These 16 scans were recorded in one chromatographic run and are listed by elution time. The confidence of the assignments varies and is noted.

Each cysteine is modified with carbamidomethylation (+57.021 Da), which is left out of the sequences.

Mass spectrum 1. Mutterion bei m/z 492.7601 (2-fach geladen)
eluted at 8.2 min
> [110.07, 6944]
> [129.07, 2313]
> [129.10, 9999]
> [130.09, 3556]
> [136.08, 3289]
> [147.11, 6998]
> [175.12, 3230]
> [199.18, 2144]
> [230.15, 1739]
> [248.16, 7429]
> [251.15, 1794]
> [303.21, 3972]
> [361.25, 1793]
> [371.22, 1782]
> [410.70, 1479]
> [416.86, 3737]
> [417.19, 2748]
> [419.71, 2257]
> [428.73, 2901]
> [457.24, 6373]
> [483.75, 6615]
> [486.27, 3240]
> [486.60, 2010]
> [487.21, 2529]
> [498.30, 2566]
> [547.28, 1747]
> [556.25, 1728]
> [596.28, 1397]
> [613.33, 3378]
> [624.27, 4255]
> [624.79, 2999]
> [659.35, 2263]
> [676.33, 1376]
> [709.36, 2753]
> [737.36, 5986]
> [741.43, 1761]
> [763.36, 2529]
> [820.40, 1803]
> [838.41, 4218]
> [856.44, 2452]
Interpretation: AGDKDHLTK (99%)
Fragment ions: y1-18 (129.10) | y2 (248.16) | y1 (147.11) | imm(H) (110.07) | precursor-18(2+) (483.75) | y8(2+) (457.24) | b7 (737.36) | b6 (624.27) | b8 (838.41) | y1-17 (130.09) | y5 (613.33) | y7(2+) (428.73) | a7 (709.36) | y4 (498.30) | b5 (487.21) | b2 (129.07) | b8(2+) (419.71) | b8-18 (820.40) | int(HL) (251.15) | y3 (361.25) | y6(2+) (371.22) | y6 (741.43) | y2-18 (230.15) | b8-18(2+) (410.70) | a6 (596.28)

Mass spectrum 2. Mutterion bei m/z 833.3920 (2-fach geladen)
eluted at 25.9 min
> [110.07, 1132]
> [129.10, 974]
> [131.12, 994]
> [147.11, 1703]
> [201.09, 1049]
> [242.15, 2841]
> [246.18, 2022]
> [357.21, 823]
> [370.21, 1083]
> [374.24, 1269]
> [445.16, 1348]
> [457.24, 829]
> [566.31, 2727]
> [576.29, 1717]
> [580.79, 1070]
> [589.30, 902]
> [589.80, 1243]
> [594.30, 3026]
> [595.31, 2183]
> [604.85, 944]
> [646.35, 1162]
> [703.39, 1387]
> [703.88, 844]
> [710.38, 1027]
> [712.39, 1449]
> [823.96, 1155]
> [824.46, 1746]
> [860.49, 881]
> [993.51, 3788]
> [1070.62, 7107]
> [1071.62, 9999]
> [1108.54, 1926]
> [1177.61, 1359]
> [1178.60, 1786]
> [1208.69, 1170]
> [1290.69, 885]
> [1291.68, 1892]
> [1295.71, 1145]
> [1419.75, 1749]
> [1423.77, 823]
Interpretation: AEEDIDPN(deam)SVHSVPR (55%); none of these (45%)
Fragment ions: y9 (993.51) | y10 (1108.54) | b4 (445.16) | imm(H) (110.07) | b2 (201.09)

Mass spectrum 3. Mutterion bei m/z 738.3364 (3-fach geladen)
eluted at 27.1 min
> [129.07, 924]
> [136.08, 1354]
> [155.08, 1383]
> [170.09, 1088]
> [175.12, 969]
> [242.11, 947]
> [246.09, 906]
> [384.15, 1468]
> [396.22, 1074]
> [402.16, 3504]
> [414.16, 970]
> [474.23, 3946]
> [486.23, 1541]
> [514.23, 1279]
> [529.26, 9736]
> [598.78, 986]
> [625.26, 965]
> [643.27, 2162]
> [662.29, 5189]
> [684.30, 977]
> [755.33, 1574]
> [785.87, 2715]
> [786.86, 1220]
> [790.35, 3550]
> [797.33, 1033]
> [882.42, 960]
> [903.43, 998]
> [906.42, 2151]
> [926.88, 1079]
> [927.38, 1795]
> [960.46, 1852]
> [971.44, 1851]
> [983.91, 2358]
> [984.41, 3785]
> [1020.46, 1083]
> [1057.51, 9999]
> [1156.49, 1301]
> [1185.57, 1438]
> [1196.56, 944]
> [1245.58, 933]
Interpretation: GDTGAP(ox)GAP(ox)GSQGAPGLQGMP(ox)GER (40%); none of these (60%)
Fragment ions: y10 (1057.51) | y10(2+) (529.26) | y6 (662.29) | y4 (474.23) | y7 (790.35) | b5 (402.16) | y16(2+) (785.87) | b8 (643.27) | y19(2+) (906.42) | y9 (960.46) | b5-18 (384.15) | y12 (1185.57) | int(PG) (155.08) | b14 (1156.49) | int(P(ox)GSQGA) (514.23) | int(PGLQ) (396.22) | y8 (903.43) | y1 (175.12) | b8-18 (625.26) | int(GAP(ox)) (242.11) | int(GA) (129.07)

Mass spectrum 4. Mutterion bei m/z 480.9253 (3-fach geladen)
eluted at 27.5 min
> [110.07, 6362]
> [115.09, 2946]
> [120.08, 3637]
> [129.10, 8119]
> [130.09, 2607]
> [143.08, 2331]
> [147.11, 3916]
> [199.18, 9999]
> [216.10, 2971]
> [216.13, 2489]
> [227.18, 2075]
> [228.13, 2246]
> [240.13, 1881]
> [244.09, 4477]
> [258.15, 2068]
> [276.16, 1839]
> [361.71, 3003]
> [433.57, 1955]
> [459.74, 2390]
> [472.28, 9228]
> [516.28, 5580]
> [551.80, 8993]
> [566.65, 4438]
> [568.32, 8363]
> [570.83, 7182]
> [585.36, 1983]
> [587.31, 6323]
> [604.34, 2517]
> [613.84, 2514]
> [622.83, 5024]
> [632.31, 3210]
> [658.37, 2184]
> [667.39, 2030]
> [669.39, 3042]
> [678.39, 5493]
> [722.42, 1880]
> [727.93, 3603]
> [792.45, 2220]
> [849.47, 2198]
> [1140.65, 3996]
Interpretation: AAPAATSGFVGAVGHK (90%)
Fragment ions: y6 (568.32) | y1-18 (129.10) | imm(H) (110.07) | y1 (147.11) | imm(F) (120.08) | a2 (115.09) | y1-17 (130.09) | b2 (143.08) | int(VGA) (228.13) | y7 (667.39) | y14(3+) (433.57) | b3 (240.13)

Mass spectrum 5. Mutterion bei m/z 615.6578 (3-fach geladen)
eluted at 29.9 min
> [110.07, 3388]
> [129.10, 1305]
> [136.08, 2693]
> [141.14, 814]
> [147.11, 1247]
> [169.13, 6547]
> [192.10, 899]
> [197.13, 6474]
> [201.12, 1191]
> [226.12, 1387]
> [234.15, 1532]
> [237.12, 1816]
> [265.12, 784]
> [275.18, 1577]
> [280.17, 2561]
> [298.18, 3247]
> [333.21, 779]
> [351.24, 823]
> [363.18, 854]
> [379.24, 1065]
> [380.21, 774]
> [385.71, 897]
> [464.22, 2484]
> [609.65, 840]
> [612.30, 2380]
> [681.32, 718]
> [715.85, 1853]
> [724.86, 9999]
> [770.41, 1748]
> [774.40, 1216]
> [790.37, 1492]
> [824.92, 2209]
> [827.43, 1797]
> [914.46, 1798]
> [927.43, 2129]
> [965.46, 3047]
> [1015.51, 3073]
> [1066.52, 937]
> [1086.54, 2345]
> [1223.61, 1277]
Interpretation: (+26)-VATVPQHATSGPGPADVSK (75%); none of these (25%)
Fragment ions: y15(2+) (724.86) | a2 (169.13) | b2 (197.13) | imm(H) (110.07) | b3 (298.18) | y11 (1015.51) | b3-18 (280.17) | y13(2+) (612.30) | y12 (1086.54) | y17(2+) (824.92) | y15-18(2+) (715.85) | y10 (914.46) | y9 (827.43) | y8 (770.41) | y2 (234.15) | int(PQ) (226.12) | y1-18 (129.10) | y13 (1223.61) | y1 (147.11) | y16(2+) (774.40) | int(TV) (201.12) | b4-18 (379.24) | y8(2+) (385.71) | int(PQH) (363.18) | precursor-18(3+) (609.65) | y3 (333.21) | b7(2+) (380.21)

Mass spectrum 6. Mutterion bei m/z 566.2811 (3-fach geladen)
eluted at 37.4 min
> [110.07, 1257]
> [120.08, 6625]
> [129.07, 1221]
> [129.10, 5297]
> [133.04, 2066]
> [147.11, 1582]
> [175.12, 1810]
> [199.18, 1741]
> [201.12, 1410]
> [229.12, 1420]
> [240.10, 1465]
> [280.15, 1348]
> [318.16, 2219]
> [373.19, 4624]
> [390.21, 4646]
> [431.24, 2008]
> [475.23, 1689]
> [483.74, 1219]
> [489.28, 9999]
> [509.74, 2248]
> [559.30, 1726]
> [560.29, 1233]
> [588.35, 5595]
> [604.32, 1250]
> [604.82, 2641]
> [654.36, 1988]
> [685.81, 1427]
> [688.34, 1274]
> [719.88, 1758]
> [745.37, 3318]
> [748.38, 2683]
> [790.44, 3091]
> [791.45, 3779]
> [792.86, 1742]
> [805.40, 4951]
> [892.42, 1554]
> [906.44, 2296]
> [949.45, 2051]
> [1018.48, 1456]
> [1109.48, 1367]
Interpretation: (+26)-PGHLQEGFGCVVTNR (80%); none of these (20%)
Fragment ions: y4 (489.28) | imm(F) (120.08) | y5 (588.35) | y7 (805.40) | y3 (390.21) | b7(2+) (373.19) | b7 (745.37) | y6 (748.38) | b3 (318.16) | imm(C(cam)) (133.04) | b9 (949.45) | b4 (431.24) | y1 (175.12) | b5 (559.30) | b9(2+) (475.23) | int(VT) (201.12) | b10 (1109.48) | b5(2+) (280.15) | b6 (688.34) | imm(H) (110.07)

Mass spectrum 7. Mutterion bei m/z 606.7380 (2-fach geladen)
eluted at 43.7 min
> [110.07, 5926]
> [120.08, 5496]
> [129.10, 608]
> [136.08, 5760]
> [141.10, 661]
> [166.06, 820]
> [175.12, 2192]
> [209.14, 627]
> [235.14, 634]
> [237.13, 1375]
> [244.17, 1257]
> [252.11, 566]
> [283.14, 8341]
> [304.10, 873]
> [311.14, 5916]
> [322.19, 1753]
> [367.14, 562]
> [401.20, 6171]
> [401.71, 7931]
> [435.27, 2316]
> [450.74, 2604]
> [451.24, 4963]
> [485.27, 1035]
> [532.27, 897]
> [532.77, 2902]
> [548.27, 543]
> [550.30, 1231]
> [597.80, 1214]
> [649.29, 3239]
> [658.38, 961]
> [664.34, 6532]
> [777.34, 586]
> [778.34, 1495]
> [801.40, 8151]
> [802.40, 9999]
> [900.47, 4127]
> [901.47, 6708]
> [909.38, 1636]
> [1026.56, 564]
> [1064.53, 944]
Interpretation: N(deam)GMMEPDDFR (85%); none of these (15%)
Fragment ions: imm(F) (120.08) | y5 (649.29) | y1 (175.12) | y2 (322.19) | y7 (909.38) | y6 (778.34) | b3 (304.10)

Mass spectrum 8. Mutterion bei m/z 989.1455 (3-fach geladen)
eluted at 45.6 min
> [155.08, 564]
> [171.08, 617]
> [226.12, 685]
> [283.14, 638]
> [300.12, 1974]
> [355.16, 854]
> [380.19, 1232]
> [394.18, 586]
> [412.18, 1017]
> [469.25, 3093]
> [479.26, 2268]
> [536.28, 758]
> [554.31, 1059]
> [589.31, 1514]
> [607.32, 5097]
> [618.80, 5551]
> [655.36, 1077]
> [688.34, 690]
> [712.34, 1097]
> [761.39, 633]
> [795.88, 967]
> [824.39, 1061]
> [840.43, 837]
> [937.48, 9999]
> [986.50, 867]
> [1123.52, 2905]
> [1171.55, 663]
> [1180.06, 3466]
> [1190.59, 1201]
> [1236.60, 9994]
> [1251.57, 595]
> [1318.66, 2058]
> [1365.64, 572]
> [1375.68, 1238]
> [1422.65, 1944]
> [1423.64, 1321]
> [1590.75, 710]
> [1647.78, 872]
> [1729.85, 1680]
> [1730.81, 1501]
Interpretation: GPPGAVGAPGPQGFQGPAGEP(ox)GEPGQTGPAGPR (70%); none of these (30%)
Fragment ions: y10 (937.48) | y13 (1236.60) | y13(2+) (618.80) | b8 (607.32) | y25(2+) (1180.06) | y10(2+) (469.25) | b6 (479.26) | b15 (1318.66) | int(GEP(ox)) (300.12) | y15 (1422.65) | b20 (1729.85) | b8-18 (589.31) | b16 (1375.68) | b5 (380.19) | b14 (1190.59) | y7 (655.36) | y18(2+) (824.39) | y6 (554.31) | int(EPGQ) (412.18) | y17(2+) (795.88) | y18 (1647.78) | b12 (986.50) | int(PAGE) (355.16) | y9 (840.43) | b7 (536.28) | y17 (1590.75) | int(PQ) (226.12) | y25-17(2+) (1171.55) | int(GPQ) (283.14) | b10 (761.39) | int(P(ox)G) (171.08) | y14 (1365.64) | b2 (155.08)

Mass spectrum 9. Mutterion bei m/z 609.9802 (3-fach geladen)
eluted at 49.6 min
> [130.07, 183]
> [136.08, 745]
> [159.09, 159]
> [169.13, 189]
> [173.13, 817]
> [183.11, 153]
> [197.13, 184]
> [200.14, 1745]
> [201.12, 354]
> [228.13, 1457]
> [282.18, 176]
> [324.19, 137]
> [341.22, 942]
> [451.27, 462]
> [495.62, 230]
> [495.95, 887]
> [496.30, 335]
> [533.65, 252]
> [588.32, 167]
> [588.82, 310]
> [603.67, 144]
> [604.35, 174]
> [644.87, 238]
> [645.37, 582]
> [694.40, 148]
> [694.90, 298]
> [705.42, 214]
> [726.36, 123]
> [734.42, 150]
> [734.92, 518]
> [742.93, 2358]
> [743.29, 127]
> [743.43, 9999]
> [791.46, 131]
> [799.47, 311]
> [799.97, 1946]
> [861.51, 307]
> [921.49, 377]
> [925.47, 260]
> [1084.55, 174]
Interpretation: TVAGGAWTYN(deam)TTSAVTVK (55%); none of these (45%)
Fragment ions: a2 (173.13) | imm(Y) (136.08) | y9 (921.49) | b2 (201.12) | y7 (705.42) | y10 (1084.55) | imm(W) (159.09) | b2-18 (183.11) | b8-18 (726.36)

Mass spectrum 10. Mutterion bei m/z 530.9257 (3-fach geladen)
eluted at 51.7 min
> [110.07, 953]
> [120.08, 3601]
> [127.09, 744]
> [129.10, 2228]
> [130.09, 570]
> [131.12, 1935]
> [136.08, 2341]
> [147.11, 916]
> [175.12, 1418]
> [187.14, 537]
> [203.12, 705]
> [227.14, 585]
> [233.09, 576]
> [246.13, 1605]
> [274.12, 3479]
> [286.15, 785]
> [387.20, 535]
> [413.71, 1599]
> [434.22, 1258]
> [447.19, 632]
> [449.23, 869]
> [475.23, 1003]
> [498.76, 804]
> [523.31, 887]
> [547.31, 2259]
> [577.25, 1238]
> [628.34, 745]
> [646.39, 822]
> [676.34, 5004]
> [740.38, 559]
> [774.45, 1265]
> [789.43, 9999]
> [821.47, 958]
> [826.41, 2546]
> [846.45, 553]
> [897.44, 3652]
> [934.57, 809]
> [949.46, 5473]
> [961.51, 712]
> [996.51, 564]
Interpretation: QSFTMVADT(-h2o)PENLR (25%); QSFTMVAD(-h2o)TPENLR (10%); none of these (65%)
Fragment ions, taking the likeliest candidate: y8 (897.44) | imm(F) (120.08) | y7 (826.41) | y7(2+) (413.71) | y1 (175.12) | b5-18 (577.25) | y8(2+) (449.23) | y9(2+) (498.76) | y5 (628.34) | b4-17 (447.19) | y9 (996.51)

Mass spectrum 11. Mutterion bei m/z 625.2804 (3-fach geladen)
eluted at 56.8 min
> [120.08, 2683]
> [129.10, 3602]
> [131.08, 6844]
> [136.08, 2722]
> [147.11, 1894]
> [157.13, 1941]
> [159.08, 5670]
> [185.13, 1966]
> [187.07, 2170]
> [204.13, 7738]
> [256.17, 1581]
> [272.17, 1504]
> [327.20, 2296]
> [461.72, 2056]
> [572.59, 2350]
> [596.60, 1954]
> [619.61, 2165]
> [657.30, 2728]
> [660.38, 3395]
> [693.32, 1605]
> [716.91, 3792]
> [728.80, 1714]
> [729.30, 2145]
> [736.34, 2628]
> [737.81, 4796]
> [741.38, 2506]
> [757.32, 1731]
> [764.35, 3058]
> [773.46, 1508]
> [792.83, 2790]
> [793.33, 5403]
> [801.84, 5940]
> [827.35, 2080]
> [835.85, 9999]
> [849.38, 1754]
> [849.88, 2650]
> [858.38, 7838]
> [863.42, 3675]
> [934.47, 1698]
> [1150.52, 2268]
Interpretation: SALQSINEWASQTTDGK with a calcium ion in place of two protons (+37.947 Da); the site is not settled (40%); none of these (60%)
Fragment ions: y15(2+) (858.38) | y2 (204.13) | a2 (131.08) | y14(2+) (801.84) | b2 (159.08) | y14-17(2+) (793.33) | y13(2+) (737.81) | y1-18 (129.10) | y14-18(2+) (792.83) | y7 (736.34) | y15(3+) (572.59) | precursor-17(3+) (619.61) | y13-17(2+) (729.30) | int(AL) (185.13) | int(AL-28) (157.13) | y1 (147.11) | y13-18(2+) (728.80)

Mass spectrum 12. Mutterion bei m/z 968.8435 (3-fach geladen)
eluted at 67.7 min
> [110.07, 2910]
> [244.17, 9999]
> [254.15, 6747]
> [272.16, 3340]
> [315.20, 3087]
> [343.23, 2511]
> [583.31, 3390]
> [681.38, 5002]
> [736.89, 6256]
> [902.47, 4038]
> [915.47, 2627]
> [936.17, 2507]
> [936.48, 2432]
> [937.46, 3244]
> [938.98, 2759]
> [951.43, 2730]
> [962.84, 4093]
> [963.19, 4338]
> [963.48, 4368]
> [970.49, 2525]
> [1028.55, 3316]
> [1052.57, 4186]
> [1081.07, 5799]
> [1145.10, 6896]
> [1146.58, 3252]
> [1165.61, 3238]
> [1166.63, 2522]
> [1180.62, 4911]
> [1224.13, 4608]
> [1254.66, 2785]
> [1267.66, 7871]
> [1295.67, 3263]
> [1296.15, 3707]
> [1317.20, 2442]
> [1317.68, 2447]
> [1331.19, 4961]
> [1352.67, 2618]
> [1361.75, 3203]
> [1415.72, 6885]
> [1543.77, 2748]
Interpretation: VTAVSSAGAGPPAVLDQPVHIQEITEAPK + a sodium ion in place of a proton (+21.982 Da) (site open) (90%)
Fragment ions: y2 (244.17) | y25(2+) (1267.66) | y22(2+) (1145.10) | b16 (1415.72) | b3-18 (254.15) | y13-17(2+) (736.89) | y20(2+) (1081.07) | y12(2+) (681.38) | b27(2+) (1331.19) | b24(2+) (1180.62) | y24(2+) (1224.13) | y19(2+) (1052.57) | precursor-18(3+) (962.84) | y10(2+) (583.31) | b3 (272.16) | y9 (1028.55) | b26(2+) (1295.67) | b14 (1165.61) | y12 (1361.75) | y3 (315.20) | imm(H) (110.07) | b20(2+) (938.98) | b17 (1543.77) | y8 (915.47) | y26(2+) (1317.20)

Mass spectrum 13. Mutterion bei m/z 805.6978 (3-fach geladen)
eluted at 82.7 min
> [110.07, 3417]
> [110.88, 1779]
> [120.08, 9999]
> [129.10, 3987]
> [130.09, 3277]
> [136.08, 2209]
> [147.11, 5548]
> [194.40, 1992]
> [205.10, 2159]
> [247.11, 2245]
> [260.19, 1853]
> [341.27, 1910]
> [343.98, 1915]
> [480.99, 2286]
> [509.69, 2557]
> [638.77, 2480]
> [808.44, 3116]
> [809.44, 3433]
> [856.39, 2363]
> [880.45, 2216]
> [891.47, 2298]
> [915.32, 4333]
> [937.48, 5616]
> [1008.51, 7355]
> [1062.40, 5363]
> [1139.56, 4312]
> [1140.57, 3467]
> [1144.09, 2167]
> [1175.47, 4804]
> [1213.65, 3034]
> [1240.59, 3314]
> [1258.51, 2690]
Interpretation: GFHDN(deam)NNDFLTMAECQFIIK (30%); GFHDNNN(deam)DFLTMAECQFIIK (30%); GFHDNN(deam)NDFLTMAECQFIIK (30%)
Fragment ions, taking the likeliest candidate: imm(F) (120.08) | y8 (1008.51) | y7 (937.48) | y1 (147.11) | b9 (1062.40) | b10 (1175.47) | b8 (915.32) | y9 (1139.56) | y1-18 (129.10) | imm(H) (110.07) | y10 (1240.59) | y1-17 (130.09) | y6 (808.44) | b11-18 (1258.51) | b11(2+) (638.77) | b2 (205.10) | y2 (260.19)

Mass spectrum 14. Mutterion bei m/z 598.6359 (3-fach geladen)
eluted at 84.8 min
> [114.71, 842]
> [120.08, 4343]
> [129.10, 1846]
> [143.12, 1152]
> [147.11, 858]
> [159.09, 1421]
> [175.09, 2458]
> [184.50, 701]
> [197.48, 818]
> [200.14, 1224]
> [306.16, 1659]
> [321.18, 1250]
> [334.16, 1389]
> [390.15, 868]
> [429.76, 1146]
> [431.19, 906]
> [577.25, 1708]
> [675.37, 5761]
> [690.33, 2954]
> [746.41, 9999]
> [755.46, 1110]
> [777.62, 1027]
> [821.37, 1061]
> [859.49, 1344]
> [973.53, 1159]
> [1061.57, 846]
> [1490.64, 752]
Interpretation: FWQDLMNIAGT(-h2o)TLSSK (45%); FWQDLMNIAGTT(-h2o)LSSK (45%); none of these (10%)
Fragment ions, taking the likeliest candidate: y8 (746.41) | y7 (675.37) | imm(F) (120.08) | b5 (690.33) | y1-18 (129.10) | b4 (577.25) | a2 (306.16) | imm(W) (159.09) | b2 (334.16) | y9 (859.49) | y3 (321.18) | y10 (973.53) | b6 (821.37) | y1 (147.11)

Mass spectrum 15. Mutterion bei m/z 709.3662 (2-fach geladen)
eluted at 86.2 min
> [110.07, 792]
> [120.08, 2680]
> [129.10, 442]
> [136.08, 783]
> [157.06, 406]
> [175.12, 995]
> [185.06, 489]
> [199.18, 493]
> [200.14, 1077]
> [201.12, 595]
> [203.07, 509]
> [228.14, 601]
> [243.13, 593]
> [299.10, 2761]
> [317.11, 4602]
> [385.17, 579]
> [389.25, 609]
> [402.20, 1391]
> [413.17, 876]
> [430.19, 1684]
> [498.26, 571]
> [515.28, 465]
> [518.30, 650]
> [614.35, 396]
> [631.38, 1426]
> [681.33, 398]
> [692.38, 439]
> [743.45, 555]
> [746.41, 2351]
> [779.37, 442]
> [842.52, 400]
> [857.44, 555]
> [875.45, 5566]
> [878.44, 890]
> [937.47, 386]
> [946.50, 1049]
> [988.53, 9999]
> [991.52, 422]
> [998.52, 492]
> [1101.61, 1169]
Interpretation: N(deam)SNILEDLETLR (95%)
Fragment ions: y8 (988.53) | y7 (875.45) | b3 (317.11) | b3-18 (299.10) | y6 (746.41) | b4 (430.19) | y5 (631.38) | a4 (402.20) | y9 (1101.61) | int(NI-28) (200.14) | y1 (175.12) | b4-17 (413.17) | y4 (518.30) | y3 (389.25) | int(NI) (228.14) | int(LE) (243.13) | y7-18 (857.44) | b2 (203.07) | b2-18 (185.06) | y5-17 (614.35)

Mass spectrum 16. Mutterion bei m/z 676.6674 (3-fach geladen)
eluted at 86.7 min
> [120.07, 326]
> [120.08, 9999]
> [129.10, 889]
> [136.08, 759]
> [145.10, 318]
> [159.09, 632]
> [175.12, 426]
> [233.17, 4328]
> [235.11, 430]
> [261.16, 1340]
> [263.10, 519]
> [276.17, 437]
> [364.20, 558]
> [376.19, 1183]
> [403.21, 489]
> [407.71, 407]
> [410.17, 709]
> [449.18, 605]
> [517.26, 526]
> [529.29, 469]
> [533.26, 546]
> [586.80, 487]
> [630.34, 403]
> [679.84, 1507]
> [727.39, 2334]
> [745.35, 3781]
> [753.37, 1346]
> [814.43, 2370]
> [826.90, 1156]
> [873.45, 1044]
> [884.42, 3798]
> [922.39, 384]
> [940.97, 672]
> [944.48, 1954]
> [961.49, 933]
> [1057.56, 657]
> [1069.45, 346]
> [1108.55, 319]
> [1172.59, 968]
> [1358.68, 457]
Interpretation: FLDFFWDIAKPDQETR (99%)
Fragment ions: imm(F) (120.08) | a2 (233.17) | y14(2+) (884.42) | y6 (745.35) | y8 (944.48) | y11(2+) (679.84) | y12(2+) (753.37) | b2 (261.16) | b3 (376.19) | y13(2+) (826.90) | y7 (873.45) | y10 (1172.59) | int(DFF) (410.17) | y15(2+) (940.97) | y9 (1057.56) | imm(W) (159.09) | int(FWD) (449.18) | y4 (533.26) | int(DF) (263.10) | y10(2+) (586.80) | y9(2+) (529.29) | y11 (1358.68) | y2 (276.17) | int(DF-28) (235.11) | y1 (175.12)

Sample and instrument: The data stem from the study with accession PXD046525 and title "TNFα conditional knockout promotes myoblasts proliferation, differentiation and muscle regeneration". The analysed material came from Mus musculus. The study asks how loss of TNFα in muscle affects myoblast differentiation and which proteins in the TNFα pathway change. Primary myoblasts from floxed control and TNFα conditional knockout mice were differentiated for 2 days, and their nuclear and cytoplasmic proteins were profiled separately. Sample conditions: material: primary myoblasts; genotype: floxed control (Tnf flox); time: 2 days differentiation; extract: nuclear protein fraction. Peptides were produced with trypsin as the protease. The peptide ions were fragmented by HCD; the mass spectrometer was Orbitrap Exploris 480.